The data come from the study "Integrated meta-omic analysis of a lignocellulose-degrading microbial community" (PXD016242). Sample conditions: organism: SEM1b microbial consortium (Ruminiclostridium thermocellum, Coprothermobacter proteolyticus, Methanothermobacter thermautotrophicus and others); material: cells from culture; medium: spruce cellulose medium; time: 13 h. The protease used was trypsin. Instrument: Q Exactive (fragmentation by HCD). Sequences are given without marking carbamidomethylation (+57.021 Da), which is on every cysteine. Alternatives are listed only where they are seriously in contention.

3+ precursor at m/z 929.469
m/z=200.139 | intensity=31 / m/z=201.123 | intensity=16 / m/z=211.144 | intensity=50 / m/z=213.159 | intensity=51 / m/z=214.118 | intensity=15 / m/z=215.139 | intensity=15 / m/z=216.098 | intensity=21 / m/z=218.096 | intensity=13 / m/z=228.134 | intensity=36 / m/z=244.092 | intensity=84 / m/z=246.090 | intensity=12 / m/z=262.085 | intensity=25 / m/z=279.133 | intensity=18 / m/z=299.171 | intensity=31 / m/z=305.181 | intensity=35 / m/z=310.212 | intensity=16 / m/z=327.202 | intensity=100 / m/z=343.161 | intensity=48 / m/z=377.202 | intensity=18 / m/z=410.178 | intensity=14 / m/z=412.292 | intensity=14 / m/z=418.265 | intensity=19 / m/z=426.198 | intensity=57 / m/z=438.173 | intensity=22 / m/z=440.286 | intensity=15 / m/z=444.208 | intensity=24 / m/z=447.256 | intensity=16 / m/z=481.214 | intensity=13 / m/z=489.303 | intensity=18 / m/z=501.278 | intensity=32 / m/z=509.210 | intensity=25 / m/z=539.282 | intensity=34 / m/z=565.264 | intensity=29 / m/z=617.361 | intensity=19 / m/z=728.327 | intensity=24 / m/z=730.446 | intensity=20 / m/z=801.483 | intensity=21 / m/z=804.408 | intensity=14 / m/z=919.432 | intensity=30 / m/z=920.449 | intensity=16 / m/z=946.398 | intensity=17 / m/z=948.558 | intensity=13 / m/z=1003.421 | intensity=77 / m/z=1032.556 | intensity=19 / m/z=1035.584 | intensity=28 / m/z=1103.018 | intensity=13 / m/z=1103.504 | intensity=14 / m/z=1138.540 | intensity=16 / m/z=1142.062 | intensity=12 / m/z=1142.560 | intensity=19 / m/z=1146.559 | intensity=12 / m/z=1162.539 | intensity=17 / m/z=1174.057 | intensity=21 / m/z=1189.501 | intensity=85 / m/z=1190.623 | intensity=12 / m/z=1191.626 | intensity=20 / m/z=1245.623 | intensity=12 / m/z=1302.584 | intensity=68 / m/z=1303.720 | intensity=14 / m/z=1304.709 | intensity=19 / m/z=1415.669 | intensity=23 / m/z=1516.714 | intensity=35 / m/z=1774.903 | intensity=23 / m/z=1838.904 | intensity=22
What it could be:
* LVNLAAGDGHPAEIM(+15.99)DMSFALQALSAK [0.55]
* LVNLAAGDGHPAEIMDM(+15.99)SFALQALSAK [0.45]
The doubt is over which residue is modified.
From protein: Adenosylhomocysteinase (ahcY, A3DEQ3); Position in protein: 337-363; Taxon: Acetivibrio thermocellus
What each peak is (top candidate): y2-H2O = 200.139 | y2-NH3 = 201.123 | b2 = 213.159 | int(AGD) = 244.092 | int(NLA) = 299.171 | y3 = 305.181 | b3 = 327.202 | a4 = 412.292 | y4 = 418.265 | b4 = 440.286 | y5 = 489.303 | y6 = 617.361 | y7 = 730.446 | y8 = 801.483 | y9 = 948.558 | y10 = 1035.584 | y21²⁺ = 1103.018 | y22²⁺ = 1138.540 | y23-CH4SO²⁺ = 1142.062 | y23-CH4SO²⁺ iso1 = 1142.560 | y23²⁺ = 1174.057 | b13 = 1245.623 | y17-CH4SO = 1774.903 | y17 = 1838.904